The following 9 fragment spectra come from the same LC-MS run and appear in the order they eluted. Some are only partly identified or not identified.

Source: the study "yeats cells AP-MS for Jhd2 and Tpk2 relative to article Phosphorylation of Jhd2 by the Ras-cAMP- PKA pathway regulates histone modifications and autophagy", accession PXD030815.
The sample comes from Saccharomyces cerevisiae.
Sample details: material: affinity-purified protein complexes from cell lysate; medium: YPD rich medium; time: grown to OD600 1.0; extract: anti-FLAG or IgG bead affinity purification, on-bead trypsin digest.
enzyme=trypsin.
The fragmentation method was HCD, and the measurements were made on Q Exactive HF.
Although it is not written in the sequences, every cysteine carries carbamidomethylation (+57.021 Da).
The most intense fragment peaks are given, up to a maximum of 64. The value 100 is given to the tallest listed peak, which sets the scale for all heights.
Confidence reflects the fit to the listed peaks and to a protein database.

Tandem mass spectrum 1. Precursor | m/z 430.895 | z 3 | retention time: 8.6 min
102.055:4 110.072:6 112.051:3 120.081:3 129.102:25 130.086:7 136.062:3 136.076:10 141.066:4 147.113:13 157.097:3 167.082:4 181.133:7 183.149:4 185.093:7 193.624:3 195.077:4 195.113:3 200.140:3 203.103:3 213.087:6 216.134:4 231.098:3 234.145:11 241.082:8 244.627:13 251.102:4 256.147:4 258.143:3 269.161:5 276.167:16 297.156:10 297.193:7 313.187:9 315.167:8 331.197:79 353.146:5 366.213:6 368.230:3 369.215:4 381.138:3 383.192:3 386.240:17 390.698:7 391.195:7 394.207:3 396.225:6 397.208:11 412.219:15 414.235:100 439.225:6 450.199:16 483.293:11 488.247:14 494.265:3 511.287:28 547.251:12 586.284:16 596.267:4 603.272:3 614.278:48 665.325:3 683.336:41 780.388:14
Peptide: KADVPPPSAD(-18.01)PSK - 50% / KADVPPPS(-18.01)ADPSK - 35%
Peak identities (best match): y1 +K (147.11) | y2 +S (234.15) | y3 +P (331.20) | y6 +SAD(-18.01) (586.28) | y7 +P (683.34) | y8 +P (780.39) | y8²⁺ (390.70) | y9²⁺ +P (439.23) | b2 +KA (200.14) | b3 +D (315.17) | b4 +V (414.24) | b5 +P (511.29) | b5²⁺ (256.15) | y1-H2O (129.10) | y1-NH3 (130.09) | y2-H2O (216.13) | y3-H2O (313.19) | y3-H2O²⁺ (157.10) | y7-H2O (665.33) | b3-H2O (297.16) | b4-H2O (396.23) | b4-NH3 (397.21) | b5-NH3 (494.27) | a4 (386.24) | a5 (483.29) | internal D(-18.01)P-CO (167.08) | internal PS (185.09) | internal D(-18.01)P (195.08) | internal PP (195.11) | internal PSAD(-18.01) (353.15) | internal ADVP (383.19) | internal PPSAD(-18.01) (450.20) | internal PPPSAD(-18.01) (547.25)

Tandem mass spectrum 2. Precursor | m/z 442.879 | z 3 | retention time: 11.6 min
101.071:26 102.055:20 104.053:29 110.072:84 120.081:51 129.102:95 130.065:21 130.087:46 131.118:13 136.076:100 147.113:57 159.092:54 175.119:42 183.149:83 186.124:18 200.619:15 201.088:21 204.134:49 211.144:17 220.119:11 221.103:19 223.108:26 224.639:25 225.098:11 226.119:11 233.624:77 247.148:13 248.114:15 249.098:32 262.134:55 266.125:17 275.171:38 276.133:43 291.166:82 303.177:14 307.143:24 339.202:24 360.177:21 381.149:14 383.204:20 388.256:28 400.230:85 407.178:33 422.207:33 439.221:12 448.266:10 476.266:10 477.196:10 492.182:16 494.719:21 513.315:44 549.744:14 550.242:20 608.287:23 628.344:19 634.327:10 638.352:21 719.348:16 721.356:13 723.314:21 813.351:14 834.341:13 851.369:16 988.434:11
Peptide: PIQHQDWMSGK - 99%
Peak identities: y1 +K (147.11) | y2 +G (204.13) | y3 +S (291.17) | y4 +M (422.21) | y5 +W (608.29) | y6 +D (723.31) | y7 +Q (851.37) | y8 +H (988.43) | y8²⁺ (494.72) | b2 +PI (211.14) | b3 +Q (339.20) | b4 +H (476.27) | b6 +QD (719.35) | b6²⁺ (360.18) | y1-H2O (129.10) | y1-NH3 (130.09) | y2-H2O (186.12) | y7-NH3 (834.34) | y9-H2O²⁺ (549.74) | a2 (183.15) | a4 (448.27) | imm. Q (101.07) | imm. M (104.05) | imm. H (110.07) | imm. W (159.09)

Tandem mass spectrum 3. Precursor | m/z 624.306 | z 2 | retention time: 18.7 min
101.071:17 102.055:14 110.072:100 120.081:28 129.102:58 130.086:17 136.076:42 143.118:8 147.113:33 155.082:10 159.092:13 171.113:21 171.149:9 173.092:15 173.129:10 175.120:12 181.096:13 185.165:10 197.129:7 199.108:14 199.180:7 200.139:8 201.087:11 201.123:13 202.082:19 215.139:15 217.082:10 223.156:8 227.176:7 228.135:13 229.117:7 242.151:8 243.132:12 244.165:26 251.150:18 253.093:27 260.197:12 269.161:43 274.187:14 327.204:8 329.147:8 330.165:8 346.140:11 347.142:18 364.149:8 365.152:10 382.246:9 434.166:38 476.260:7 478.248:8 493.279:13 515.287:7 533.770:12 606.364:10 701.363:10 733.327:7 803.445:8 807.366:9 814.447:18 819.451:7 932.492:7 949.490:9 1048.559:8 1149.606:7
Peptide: KGDTIWIHDY - 65%
Peak identities: y3 +HDY (434.17) | y5 +WI (733.33) | b5 (515.29) | b6 +W (701.36) | b7 +I (814.45) | b8²⁺ +H (476.26) | b9²⁺ +D (533.77) | internal DTI (330.17) | imm. H (110.07) | imm. Y (136.08) | imm. W (159.09)

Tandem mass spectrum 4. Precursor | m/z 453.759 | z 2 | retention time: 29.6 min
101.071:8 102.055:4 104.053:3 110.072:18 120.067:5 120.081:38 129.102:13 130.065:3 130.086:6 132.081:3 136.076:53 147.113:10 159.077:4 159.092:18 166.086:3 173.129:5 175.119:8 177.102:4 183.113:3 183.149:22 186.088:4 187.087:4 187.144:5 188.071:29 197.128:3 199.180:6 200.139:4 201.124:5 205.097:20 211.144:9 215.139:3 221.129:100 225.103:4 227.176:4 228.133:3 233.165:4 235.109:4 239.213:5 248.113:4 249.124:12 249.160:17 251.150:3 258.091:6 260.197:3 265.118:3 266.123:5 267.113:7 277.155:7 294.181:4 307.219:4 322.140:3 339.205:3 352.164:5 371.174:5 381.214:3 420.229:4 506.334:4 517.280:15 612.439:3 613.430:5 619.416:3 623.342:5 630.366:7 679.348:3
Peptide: LYLPCIK - 80%
Peak identities: y1 +K (147.11) | y2 +I (260.20) | y3 +C (420.23) | y4 +P (517.28) | y5 +L (630.37) | b2 +LY (277.16) | y1-H2O (129.10) | y1-NH3 (130.09) | a2 (249.16) | internal LPC (371.17) | imm. Y (136.08)

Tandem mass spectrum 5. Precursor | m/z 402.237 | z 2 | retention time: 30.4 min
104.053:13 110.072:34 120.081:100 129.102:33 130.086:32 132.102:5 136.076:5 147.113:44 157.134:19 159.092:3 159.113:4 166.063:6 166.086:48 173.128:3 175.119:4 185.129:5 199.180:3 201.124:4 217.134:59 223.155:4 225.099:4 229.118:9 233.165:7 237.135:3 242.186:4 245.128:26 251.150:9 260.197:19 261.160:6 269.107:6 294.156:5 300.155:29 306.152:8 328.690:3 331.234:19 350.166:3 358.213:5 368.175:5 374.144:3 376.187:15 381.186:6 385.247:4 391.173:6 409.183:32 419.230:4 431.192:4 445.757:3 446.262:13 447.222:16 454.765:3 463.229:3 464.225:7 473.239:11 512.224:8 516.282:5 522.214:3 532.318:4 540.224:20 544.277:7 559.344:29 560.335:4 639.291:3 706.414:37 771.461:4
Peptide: PFLDALK - 99%
Peak identities: y1 +K (147.11) | y2 +L (260.20) | y3 +A (331.23) | y4 +D (446.26) | y5 +L (559.34) | y6 +F (706.41) | b2 +PF (245.13) | b3 +L (358.21) | b4 +D (473.24) | b5 +A (544.28) | y1-H2O (129.10) | y1-NH3 (130.09) | y2-H2O (242.19) | a2 (217.13) | a5 (516.28) | internal AL-CO (157.13) | internal AL (185.13) | internal LD-CO (201.12) | internal LD (229.12) | internal FL-CO (233.17) | internal FL (261.16) | internal LDA (300.16) | internal FLD (376.19) | internal FLDA (447.22) | imm. F (120.08)

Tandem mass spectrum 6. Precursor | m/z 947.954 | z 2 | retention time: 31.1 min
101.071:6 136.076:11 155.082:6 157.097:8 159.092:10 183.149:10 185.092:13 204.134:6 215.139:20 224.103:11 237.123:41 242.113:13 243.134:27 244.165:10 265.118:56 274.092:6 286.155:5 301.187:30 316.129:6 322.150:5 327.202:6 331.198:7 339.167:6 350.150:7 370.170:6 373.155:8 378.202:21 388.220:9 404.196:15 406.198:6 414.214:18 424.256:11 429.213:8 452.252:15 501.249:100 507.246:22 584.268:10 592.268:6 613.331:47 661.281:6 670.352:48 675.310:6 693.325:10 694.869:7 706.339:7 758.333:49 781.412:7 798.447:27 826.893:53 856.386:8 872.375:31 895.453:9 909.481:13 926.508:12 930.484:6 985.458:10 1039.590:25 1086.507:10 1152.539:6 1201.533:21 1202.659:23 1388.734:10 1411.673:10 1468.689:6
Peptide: LEPSGPIS(+27.99)TINPCPPCK - 85% / LEPSGPIST(+27.99)INPCPPCK - 5%
Peak identities (best match): y3 +PCK (404.20) | y4 +P (501.25) | y5 +C (661.28) | y6 +P (758.33) | y7 +N (872.38) | y8 +I (985.46) | y9 +T (1086.51) | y10 +S(+27.99) (1201.53) | y12 +PI (1411.67) | y12²⁺ (706.34) | y13 +G (1468.69) | y15²⁺ +PS (826.89) | b2 +LE (243.13) | y10-H2O²⁺ (592.27) | a2 (215.14) | internal PSG-H2O (224.10) | internal PSG (242.11) | internal PSGP (339.17) | internal PSGPI (452.25)

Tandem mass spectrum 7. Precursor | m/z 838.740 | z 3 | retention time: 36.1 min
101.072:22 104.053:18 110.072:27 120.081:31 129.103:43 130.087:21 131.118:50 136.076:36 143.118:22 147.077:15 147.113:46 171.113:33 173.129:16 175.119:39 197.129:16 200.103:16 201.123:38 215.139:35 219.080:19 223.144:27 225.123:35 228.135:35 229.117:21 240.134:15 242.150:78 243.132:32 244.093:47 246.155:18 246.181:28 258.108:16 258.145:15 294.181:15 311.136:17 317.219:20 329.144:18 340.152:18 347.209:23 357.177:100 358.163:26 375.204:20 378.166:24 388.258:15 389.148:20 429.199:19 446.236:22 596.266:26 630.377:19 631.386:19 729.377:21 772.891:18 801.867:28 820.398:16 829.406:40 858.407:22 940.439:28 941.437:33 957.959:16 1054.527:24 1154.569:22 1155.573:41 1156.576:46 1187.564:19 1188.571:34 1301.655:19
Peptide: IQDIEAQLGQCYNDKDYAAAVK via the M+1 peak - 90%
Peak identities: y1 +K (147.11) | y2 +V (246.18) | y3 +A (317.22) | y4 +A (388.26) | y14²⁺ (801.87) | y15²⁺ +L (858.41) | y17²⁺ +AQ (957.96) | b2 +IQ (242.15) | b3 +D (357.18) | y1-H2O (129.10) | y1-NH3 (130.09) | b2-NH3 (225.12) | b3-NH3 (340.15) | internal EAQ-H2O (311.14) | internal EAQ (329.14) | internal DIE (358.16) | internal DIEA (429.20) | imm. Q (101.07) | imm. Y (136.08)

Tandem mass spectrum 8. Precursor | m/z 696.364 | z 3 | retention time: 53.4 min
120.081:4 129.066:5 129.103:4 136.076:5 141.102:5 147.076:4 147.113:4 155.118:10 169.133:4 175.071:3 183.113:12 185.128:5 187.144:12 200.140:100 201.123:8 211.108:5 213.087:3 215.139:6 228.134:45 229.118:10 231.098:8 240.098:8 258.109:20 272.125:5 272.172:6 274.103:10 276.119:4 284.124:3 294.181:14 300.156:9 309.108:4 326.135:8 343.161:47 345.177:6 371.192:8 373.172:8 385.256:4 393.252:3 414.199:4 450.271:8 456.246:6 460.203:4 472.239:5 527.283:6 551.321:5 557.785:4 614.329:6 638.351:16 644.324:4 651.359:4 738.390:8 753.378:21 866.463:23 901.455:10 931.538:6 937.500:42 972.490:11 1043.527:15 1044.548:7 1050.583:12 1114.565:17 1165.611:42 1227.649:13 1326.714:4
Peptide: SSTITGDVVLAAAYSHELPR - 99%
Peak identities: y2 +PR (272.17) | y3 +L (385.26) | y5 +HE (651.36) | y6 +S (738.39) | y7 +Y (901.46) | y8 +A (972.49) | y9 +A (1043.53) | y10 +A (1114.57) | y10²⁺ (557.79) | y11 +L (1227.65) | y11²⁺ (614.33) | y12 +V (1326.71) | b2 +SS (175.07) | b3 +T (276.12) | b11 (1044.55) | b3-H2O (258.11) | b4-H2O (371.19) | b5-H2O (472.24) | a2 (147.08) | internal GDV (272.13) | internal TGD (274.10) | internal TGDV (373.17) | imm. Y (136.08)

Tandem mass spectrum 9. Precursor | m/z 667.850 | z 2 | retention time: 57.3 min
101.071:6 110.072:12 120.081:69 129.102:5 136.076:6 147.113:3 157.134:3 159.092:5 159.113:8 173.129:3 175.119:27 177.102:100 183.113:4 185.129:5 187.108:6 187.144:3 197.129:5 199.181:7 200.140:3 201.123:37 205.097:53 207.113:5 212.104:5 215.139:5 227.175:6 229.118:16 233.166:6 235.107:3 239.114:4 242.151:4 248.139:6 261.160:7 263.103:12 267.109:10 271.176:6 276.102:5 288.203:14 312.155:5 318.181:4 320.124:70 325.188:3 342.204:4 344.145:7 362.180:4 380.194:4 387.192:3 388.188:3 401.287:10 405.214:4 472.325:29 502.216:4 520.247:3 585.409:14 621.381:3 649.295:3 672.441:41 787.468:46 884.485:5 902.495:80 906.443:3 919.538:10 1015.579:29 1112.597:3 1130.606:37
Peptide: GFDLDDSIALLR - 99%
Peak identities: y1 +R (175.12) | y2 +L (288.20) | y3 +L (401.29) | y4 +A (472.33) | y5 +I (585.41) | y6 +S (672.44) | y7 +D (787.47) | y8 +D (902.50) | y9 +L (1015.58) | y10 +D (1130.61) | b2 +GF (205.10) | b3 +D (320.12) | y2-NH3 (271.18) | y8-H2O (884.49) | y10-H2O (1112.60) | a2 (177.10) | internal IA-CO (157.13) | internal SI-CO (173.13) | internal SI-H2O (183.11) | internal IA (185.13) | internal LL-CO (199.18) | internal SI (201.12) | internal LL (227.18) | internal DL (229.12) | internal FD-CO (235.11) | internal FD (263.10) | internal DLD (344.15) | imm. F (120.08)